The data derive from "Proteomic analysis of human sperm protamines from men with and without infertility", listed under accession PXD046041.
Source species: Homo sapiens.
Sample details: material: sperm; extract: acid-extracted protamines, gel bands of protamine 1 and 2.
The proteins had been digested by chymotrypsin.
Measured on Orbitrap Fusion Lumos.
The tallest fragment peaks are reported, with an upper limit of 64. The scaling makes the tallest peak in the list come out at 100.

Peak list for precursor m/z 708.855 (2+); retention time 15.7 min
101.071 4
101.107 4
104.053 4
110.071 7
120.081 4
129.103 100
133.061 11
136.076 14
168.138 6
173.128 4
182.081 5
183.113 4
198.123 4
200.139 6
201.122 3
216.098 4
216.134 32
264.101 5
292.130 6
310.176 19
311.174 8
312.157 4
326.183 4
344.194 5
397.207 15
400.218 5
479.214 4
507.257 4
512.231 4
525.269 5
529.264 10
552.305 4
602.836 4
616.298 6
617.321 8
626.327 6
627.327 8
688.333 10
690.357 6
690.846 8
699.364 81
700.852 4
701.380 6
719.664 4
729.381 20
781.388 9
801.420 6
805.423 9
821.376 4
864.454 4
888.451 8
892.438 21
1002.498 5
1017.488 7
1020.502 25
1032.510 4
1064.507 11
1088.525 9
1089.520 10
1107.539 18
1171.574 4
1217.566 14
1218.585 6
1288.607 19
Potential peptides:
1. KAEAESLYQSKY (confidence 0.99)
Modified residues: none
Elemental formula: C63H97N15O22
Explained intensity: 53%
Bond coverage: 11 of 11
Protein match: Keratin, type II cytoskeletal 1 (KRT1, P04264)
Precursor neutral mass: 1415.695 Da
Order taken from the database: none
Assignments: 216.134 is internal SK, 1020.502 is b9, 892.438 is b8, 729.381 is b7, 310.176 is y2, 1288.607 is y11, 1107.539 is b10, 397.207 is y3, 136.076 is Imm-Y, 1217.566 is y10, 1089.520 is b10-H2O, 529.264 is b5, 688.333 is y5, 1088.525 is y9, 888.451 is y7, 311.174 is b3-H2O, 1017.488 is y8, 1218.585 is b11-NH3, 292.130 is internal YQ, 701.380 is a7, 616.298 is b6, 200.139 is b2, 801.420 is y6, 1002.498 is b9-H2O, 182.081 is y1, 344.194 is internal QSK, 525.269 is y4, 400.218 is b4, 101.071 is Imm-Q, 216.098 is internal QS, 326.183 is internal QSK-H2O, 507.257 is y4-H2O, 183.113 is b2-NH3, 512.231 is b5-NH3, 198.123 is internal SK-H2O, 312.157 is b3-NH3, 101.107 is a1, 173.128 is internal SL-CO, 201.122 is internal SL